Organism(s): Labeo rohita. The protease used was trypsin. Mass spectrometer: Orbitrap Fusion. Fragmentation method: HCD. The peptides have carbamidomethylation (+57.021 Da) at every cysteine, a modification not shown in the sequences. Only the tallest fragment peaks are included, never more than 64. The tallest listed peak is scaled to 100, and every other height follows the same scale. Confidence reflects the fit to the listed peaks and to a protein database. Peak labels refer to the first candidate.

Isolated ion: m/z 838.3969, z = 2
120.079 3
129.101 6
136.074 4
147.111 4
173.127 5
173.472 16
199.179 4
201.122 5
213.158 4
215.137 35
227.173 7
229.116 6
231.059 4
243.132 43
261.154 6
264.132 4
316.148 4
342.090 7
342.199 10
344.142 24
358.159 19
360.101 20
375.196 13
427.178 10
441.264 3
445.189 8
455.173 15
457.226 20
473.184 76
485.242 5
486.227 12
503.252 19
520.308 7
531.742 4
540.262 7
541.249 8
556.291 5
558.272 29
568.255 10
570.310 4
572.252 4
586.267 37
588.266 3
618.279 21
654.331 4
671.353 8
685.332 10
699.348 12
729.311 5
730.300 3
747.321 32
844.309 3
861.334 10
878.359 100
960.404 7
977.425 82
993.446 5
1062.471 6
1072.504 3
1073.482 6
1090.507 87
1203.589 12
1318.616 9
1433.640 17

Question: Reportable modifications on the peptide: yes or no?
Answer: No, there is none to report.

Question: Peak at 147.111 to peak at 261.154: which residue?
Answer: Difference 114.043, in line with asparagine (N) (residue mass 114.043).

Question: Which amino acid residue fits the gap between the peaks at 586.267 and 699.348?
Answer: That is a gap of 113.081, so it matches leucine or isoleucine (L/I) (residue mass 113.084).

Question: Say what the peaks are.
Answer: 147.11 y1, 261.15 y2, 375.20 y3, 503.25 y4, 618.28 y5, 747.32 y6, 878.36 y7, 977.43 y8, 1090.51 y9, 1203.59 y10, 1318.62 y11, 1433.64 y12, 243.13 b2, 358.16 b3, 473.18 b4, 586.27 b5, 699.35 b6, 129.10 y1-H2O, 485.24 y4-H2O, 486.23 y4-NH3, 729.31 y6-H2O, 730.30 y6-NH3, 861.33 y7-NH3, 960.40 y8-NH3, 1072.50 y9-H2O, 1073.48 y9-NH3, 455.17 b4-H2O, 568.26 b5-H2O, 215.14 a2, 445.19 a4, 558.27 a5, 671.35 a6, 199.18 internal IL-CO, 201.12 internal DI-CO, 213.16 internal LV, 227.17 internal IL, 229.12 internal DI, 231.06 internal DD, 342.09 internal EDD-H2O, 342.20 internal DIL, 344.14 internal DDI, 360.10 internal EDD, 441.26 internal DILV, 457.23 internal DDIL

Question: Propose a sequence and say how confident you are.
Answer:
* LEDDILVMEDQNNK	99%